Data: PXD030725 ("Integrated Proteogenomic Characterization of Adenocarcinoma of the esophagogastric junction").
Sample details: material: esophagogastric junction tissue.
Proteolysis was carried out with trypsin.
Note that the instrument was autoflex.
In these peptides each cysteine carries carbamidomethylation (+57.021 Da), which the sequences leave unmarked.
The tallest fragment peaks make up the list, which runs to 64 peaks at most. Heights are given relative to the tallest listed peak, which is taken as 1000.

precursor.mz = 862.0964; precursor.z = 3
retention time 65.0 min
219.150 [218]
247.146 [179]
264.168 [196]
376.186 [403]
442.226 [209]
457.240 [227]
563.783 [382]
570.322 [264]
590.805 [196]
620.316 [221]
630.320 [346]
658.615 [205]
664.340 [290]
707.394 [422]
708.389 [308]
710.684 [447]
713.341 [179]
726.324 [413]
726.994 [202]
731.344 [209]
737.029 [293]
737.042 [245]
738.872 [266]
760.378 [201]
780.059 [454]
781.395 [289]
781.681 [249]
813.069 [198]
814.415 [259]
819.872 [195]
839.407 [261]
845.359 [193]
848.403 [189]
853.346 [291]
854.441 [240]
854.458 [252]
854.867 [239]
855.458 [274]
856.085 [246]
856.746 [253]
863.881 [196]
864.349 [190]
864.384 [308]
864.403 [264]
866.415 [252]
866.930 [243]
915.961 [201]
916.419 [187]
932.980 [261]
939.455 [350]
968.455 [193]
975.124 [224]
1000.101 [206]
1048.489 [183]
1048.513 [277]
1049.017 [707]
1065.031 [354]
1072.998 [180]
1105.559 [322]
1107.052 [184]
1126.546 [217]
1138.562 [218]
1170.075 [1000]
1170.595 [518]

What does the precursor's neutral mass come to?
The expression (m/z − 1.00728) × 3 evaluates to 2583.267 Da.

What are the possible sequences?
FVEIGAHKDELSFEQFHLFYK
Assignment confidence: high

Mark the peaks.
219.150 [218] a2
247.146 [179] b2
264.168 [196] unknown
376.186 [403] b3
442.226 [209] unknown
457.240 [227] y3
563.783 [382] b10++
570.322 [264] y4
590.805 [196] unknown
620.316 [221] b11++
630.320 [346] unknown
658.615 [205] unknown
664.340 [290] y10-H2O++
707.394 [422] y5
708.389 [308] unknown
710.684 [447] unknown
713.341 [179] unknown
726.324 [413] unknown
726.994 [202] unknown
731.344 [209] unknown
737.029 [293] unknown
737.042 [245] y18+++
738.872 [266] unknown
760.378 [201] unknown
780.059 [454] y19+++
781.395 [289] unknown
781.681 [249] unknown
813.069 [198] unknown
814.415 [259] unknown
819.872 [195] unknown
839.407 [261] unknown
845.359 [193] unknown
848.403 [189] unknown
853.346 [291] unknown
854.441 [240] unknown
854.458 [252] y6
854.867 [239] unknown
855.458 [274] y6 M+1
856.085 [246] p-H2O+++
856.746 [253] unknown
863.881 [196] unknown
864.349 [190] unknown
864.384 [308] unknown
864.403 [264] unknown
866.415 [252] unknown
866.930 [243] unknown
915.961 [201] y14++
916.419 [187] unknown
932.980 [261] unknown
939.455 [350] b16++
968.455 [193] unknown
975.124 [224] unknown
1000.101 [206] unknown
1048.489 [183] unknown
1048.513 [277] y17++
1049.017 [707] unknown
1065.031 [354] unknown
1072.998 [180] unknown
1105.559 [322] unknown
1107.052 [184] unknown
1126.546 [217] b10
1138.562 [218] unknown
1170.075 [1000] unknown
1170.595 [518] unknown